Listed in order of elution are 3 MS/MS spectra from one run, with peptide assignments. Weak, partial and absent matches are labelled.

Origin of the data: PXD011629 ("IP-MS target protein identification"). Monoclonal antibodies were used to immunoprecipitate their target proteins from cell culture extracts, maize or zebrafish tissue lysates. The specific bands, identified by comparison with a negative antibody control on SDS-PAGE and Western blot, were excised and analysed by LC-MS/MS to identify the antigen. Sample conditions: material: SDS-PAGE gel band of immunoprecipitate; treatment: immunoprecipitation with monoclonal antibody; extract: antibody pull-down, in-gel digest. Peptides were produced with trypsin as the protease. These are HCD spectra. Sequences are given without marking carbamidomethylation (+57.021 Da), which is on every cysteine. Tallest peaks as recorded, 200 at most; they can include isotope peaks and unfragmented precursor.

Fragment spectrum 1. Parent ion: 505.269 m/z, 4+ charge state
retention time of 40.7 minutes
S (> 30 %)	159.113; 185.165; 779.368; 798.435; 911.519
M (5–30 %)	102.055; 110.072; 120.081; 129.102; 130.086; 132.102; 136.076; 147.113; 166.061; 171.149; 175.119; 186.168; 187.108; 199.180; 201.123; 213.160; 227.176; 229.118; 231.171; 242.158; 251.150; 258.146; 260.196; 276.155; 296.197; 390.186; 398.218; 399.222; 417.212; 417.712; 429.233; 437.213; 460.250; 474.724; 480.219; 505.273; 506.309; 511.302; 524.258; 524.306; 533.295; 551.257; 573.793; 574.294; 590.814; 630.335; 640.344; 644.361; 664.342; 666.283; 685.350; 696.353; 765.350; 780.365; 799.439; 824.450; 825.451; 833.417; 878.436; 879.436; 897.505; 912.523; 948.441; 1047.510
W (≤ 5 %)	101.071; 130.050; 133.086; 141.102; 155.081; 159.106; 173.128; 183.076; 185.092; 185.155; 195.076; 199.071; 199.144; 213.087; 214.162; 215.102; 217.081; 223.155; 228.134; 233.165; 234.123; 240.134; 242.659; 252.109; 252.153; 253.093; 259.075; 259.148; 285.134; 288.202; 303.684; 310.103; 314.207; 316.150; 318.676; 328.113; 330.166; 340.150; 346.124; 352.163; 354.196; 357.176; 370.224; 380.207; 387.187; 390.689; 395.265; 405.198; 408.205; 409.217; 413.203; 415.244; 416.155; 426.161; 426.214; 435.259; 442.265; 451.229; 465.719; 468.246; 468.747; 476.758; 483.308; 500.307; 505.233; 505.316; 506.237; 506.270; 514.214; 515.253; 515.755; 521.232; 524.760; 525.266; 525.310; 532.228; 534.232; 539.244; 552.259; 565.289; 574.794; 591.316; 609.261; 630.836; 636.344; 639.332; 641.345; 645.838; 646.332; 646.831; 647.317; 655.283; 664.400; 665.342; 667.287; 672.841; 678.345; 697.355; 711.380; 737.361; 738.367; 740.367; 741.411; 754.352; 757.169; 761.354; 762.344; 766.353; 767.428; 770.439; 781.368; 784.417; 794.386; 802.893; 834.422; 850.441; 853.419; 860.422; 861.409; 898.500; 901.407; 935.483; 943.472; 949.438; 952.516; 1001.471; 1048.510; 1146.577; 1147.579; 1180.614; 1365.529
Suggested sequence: none found

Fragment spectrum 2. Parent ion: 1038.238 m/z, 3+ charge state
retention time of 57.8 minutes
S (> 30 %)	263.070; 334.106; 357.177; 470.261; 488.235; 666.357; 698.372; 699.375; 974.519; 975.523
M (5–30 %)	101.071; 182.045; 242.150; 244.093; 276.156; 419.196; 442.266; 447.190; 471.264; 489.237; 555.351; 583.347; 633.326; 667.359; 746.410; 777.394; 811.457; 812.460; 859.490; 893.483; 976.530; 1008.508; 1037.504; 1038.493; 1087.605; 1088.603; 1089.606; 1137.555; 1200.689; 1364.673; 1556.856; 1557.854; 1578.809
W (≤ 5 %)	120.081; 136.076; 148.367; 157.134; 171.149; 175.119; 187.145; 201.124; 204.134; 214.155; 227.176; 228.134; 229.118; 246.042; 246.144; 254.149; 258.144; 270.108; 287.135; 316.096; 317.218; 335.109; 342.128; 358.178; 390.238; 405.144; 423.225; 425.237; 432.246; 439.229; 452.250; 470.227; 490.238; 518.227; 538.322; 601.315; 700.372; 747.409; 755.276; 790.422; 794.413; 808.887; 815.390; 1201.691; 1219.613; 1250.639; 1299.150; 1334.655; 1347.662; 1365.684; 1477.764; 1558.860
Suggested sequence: no reliable match

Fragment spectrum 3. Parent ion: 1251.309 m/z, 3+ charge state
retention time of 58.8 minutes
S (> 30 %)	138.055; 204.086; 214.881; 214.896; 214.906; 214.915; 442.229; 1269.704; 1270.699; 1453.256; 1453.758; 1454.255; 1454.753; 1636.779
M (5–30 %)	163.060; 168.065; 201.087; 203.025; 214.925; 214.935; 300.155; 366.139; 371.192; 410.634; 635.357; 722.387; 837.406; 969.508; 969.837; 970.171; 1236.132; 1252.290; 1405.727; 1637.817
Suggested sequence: no peptide assigned